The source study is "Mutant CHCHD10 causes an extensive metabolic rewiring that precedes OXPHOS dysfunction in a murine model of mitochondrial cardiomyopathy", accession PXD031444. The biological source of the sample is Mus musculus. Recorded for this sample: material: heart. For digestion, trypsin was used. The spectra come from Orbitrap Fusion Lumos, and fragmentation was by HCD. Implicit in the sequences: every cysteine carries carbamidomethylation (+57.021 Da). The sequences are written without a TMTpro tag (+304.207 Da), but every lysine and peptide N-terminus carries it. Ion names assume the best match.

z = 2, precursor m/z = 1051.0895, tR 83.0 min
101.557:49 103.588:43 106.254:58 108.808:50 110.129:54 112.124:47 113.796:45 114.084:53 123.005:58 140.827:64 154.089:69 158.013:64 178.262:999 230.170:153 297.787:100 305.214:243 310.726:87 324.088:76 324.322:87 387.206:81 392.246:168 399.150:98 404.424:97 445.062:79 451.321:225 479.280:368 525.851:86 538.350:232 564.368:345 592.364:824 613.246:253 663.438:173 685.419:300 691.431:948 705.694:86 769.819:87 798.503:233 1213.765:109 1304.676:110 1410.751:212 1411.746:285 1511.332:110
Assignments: 451.32: y_1 +K, 538.35: y_2 +S, 685.42: y_3 +F, 798.50: y_4 +I, 1410.75: y_10, 392.25: b_1 +S, 479.28: b_2 +S, 592.36: b_3 +L, 691.43: b_4 +V, 564.37: a_3, 663.44: a_4, 399.15: PADD internal, 613.25: PADDVD internal, 305.21: cleaved tag, 1411.75: y_10 isotope
Ranked matches:
- SSLVPADDVDIFSK	99%
PTMs: only the fixed ones; Molecular formula: C82[13C]14H155N17[15N]4O30; Theoretical neutral mass: 2100.1600 Da; Error: +2.1 ppm; Intensity explained: 62%; Bonds covered: 8 of 13; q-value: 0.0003